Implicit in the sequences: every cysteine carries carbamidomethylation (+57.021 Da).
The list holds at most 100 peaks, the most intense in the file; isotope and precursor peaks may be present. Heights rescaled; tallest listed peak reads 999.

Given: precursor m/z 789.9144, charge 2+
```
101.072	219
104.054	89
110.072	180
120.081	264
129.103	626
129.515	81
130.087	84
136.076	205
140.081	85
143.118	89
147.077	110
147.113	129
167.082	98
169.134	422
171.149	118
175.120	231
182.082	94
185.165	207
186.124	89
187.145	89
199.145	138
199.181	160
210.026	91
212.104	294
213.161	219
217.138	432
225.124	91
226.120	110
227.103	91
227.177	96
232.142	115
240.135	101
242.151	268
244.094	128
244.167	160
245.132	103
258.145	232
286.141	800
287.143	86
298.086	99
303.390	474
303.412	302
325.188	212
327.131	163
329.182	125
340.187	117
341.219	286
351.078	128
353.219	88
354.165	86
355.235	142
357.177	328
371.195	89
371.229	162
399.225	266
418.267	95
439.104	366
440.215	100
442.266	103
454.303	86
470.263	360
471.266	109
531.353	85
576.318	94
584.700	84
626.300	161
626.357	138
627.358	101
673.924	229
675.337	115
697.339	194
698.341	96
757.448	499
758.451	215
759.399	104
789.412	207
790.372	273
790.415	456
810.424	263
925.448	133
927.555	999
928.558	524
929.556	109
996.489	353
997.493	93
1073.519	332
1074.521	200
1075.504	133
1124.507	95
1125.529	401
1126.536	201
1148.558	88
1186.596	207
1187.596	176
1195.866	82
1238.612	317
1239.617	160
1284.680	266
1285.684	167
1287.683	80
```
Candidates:
1. VLQLEADIAHQEGR	90%
Molecular formula: C67H111N21O23 | Precursor error: -1.2 ppm | Share of listed intensity explained: 20% | Bonds covered: 10 of 13 | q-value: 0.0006 | Species: Drosophila melanogaster | Neutral mass: 1577.814 Da | Order not shown by the fragments: V1-L2, H10-E12
Ion assignments:
ion	m/z
immonium Q	101.072
immonium H	110.072
y1	175.120
a2	185.165
b2	213.161
y2	232.142
b3	341.219
b4	454.303
y5	626.300
y6	697.339
y6 13C	698.341
y7	810.424
y8	925.448
y9	996.489
y9 13C	997.493
y10	1125.529
y10 13C	1126.536
y11	1238.612
y11 13C	1239.617

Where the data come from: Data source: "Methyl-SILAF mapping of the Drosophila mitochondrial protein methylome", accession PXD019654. The sample was taken from Drosophila melanogaster. Digestion: trypsin. Fragment ions were generated by HCD.